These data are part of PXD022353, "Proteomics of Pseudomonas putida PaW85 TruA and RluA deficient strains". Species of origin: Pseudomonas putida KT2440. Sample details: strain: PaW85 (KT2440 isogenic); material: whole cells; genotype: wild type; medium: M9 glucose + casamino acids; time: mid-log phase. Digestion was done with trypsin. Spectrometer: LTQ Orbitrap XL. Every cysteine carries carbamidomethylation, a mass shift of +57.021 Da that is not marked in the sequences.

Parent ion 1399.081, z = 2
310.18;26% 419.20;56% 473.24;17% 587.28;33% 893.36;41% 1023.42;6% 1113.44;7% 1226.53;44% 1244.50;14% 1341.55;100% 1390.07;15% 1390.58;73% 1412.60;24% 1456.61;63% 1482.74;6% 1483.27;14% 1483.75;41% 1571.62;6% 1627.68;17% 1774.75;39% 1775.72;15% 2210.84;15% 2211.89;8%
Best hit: RFDCGGAEGYIDATNFCFENYYK [0.99]
Molecular formula: C124H169N31O40S2
Share of listed intensity explained: 85%
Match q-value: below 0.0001
From protein: UTP--glucose-1-phosphate uridylyltransferase (galU, Q88GA4)
Location: 252-274
Species: Pseudomonas putida
Observed mass: 2796.147 Da
Stretches of unproven order: R1-D3, C4-E8, G9-Y10, T14-N15, C17-E19, Y22-K23
Ion assignments: 310.18 [y2], 419.20 [b3], 473.24 [y3], 587.28 [y4], 893.36 [b8], 1023.42 [y7], 1113.44 [b10], 1226.53 [b11], 1244.50 [b21^2+], 1341.55 [b12], 1390.07 [prec-18^2+], 1390.58 [prec-17^2+], 1412.60 [b13], 1456.61 [y11], 1571.62 [y12], 1627.68 [b15], 1774.75 [b16]